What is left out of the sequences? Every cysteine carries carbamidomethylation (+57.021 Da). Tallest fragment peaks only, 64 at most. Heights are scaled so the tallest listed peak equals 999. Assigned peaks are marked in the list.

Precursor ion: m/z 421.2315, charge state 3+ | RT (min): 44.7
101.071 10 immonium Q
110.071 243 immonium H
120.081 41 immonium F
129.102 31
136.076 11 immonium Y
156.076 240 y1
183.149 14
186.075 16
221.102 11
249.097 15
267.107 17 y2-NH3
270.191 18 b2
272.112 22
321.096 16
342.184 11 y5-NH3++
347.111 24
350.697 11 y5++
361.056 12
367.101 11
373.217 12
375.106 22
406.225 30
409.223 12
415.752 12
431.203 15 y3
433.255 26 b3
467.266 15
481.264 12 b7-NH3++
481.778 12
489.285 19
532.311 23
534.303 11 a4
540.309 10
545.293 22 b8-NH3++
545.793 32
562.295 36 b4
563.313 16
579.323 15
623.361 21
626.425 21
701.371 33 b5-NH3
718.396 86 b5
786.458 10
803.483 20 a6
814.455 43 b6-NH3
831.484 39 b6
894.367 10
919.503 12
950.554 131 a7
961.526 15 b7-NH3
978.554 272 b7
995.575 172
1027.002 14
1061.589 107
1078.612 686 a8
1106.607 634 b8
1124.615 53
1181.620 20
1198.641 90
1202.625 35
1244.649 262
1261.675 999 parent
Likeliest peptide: RLYERLFQH
Match probability: 99%
Modified residues: none
Calculated mass: 1260.6727 Da
Intensity explained: 75%
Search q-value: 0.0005
Precursor neutral mass: 1260.673 Da

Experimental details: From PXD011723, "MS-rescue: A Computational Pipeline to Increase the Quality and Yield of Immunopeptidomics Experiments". organism=Homo sapiens. The workflow contained no protease digestion step. Instrument | Orbitrap Fusion Lumos.